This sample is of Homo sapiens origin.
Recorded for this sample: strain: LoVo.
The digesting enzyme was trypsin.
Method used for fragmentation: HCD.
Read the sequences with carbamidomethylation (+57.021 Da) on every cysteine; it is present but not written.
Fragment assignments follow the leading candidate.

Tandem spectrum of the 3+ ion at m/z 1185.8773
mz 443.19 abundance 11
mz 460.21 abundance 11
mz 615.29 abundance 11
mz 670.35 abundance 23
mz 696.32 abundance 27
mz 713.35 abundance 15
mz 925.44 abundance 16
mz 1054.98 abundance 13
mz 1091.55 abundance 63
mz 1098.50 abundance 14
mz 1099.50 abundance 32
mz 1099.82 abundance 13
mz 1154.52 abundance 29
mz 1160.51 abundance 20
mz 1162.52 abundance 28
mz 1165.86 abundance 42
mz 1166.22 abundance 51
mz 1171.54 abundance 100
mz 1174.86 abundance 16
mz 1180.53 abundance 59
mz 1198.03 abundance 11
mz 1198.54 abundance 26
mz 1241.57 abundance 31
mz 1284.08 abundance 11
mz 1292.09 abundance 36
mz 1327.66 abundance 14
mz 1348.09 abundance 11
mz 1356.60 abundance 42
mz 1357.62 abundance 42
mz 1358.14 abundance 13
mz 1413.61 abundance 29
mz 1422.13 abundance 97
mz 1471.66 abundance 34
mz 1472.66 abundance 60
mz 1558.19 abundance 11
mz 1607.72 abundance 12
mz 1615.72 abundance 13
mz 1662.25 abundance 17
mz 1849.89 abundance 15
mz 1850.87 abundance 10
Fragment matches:
1422.13: y25 2+
1091.55: y9
1356.60: y24 2+
1292.09: y23 2+
1471.66: y26 2+
1241.57: y22 2+
1413.61: y25-NH3 2+
1162.52: y20 2+
696.32: b6-NH3
925.44: y15 2+
713.35: b6
1849.89: y15
1098.50: y19 2+
1327.66: y11
1054.98: y18 2+
1348.09: y24-NH3 2+
Assignment: [Carbamyl]-AQQDKVMETSAQSSGDHQEQHVSVQEMQELK - fair or AQQDK[Carbamyl]VMETSAQSSGDHQEQHVSVQEMQELK - speculative
Species: Homo sapiens
Precursor neutral mass: 3554.610 Da